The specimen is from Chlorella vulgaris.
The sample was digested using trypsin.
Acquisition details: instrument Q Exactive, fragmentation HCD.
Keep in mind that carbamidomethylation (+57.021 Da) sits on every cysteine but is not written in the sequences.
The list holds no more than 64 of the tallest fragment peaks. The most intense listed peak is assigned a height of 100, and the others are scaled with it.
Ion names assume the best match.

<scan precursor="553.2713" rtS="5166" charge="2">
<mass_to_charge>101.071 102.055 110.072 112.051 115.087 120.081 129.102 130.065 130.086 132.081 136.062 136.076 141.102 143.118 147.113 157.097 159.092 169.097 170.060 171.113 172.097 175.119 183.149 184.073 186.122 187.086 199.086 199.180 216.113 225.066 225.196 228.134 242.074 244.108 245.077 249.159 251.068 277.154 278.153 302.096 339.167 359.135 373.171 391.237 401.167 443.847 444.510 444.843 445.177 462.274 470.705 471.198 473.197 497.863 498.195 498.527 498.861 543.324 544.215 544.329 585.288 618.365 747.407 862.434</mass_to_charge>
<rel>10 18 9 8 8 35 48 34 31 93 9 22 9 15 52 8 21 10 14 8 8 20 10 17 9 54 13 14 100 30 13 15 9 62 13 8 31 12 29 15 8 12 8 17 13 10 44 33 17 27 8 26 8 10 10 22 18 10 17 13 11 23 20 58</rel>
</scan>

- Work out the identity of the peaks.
  147.113 y_1, 278.153 y_2, 391.237 y_3, 462.274 y_4, 618.365 y_6, 747.407 y_7, 862.434 y_8, 244.108 b_2, 359.135 b_3, 129.102 y_1-H2O, 130.086 y_1-NH3, 216.113 a_2, 228.134 GVA internal, 302.096 DEG internal, 401.167 DEGV internal, 102.055 immonium E, 159.092 immonium W

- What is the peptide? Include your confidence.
  GWDEGVALMK
Probability: 0.99

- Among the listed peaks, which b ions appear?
  b2 and b3.